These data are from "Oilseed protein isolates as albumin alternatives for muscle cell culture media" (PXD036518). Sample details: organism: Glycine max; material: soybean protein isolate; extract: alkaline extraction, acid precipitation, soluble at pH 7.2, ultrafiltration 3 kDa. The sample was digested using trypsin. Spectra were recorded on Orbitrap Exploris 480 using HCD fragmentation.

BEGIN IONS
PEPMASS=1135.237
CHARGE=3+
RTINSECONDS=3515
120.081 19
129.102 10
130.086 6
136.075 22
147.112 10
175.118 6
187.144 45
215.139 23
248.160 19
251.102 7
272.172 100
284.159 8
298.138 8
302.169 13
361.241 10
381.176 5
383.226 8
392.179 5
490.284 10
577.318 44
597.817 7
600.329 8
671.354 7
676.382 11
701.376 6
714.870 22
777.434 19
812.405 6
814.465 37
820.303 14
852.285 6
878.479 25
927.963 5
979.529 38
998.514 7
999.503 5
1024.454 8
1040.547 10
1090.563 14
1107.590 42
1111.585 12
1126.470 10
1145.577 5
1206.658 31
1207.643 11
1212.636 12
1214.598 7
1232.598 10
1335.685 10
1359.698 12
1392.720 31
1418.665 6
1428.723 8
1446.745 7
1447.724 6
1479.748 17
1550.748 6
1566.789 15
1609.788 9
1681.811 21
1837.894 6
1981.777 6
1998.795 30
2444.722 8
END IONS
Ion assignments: F immonium = 120.081 | y1-H2O = 129.102 | y1-NH3 = 130.086 | Y immonium = 136.075 | y1 = 147.112 | a2 = 187.144 | b2 = 215.139 | y2 = 248.160 | internal SY = 251.102 | b3-H2O = 284.159 | internal PEA = 298.138 | b3 = 302.169 | y3 = 361.241 | b4-H2O = 383.226 | internal YLD = 392.179 | y4 = 490.284 | y5 = 577.318 | b12-H2O++ = 597.817 | b13-H2O++ = 671.354 | y6 = 676.382 | b7 = 701.376 | b14-H2O++ = 714.870 | y7 = 777.434 | b8 = 814.465 | y8 = 878.479 | y9 = 979.529 | b10 = 1040.547 | y10-NH3 = 1090.563 | y10 = 1107.590 | b11 = 1111.585 | y11 = 1206.658 | b12 = 1212.636 | y12 = 1335.685 | b13 = 1359.698 | y13 = 1392.720 | b14-H2O = 1428.723 | b14 = 1446.745 | y14 = 1479.748 | y15 = 1566.789 | b15 = 1609.788 | y16 = 1681.811 | b17 = 1837.894
Top candidate: TISVGDKLPEATFSYLDSSGEVQTTTVSELTK (confidence 99%)
PTMs: none; Formula: C148H239N35O56; Matched intensity: 72%; Cleavages seen: 26 of 31; Cleavage: one end was not made by the enzyme; Order taken from the database: T1-I2, V4-K7, P9-E10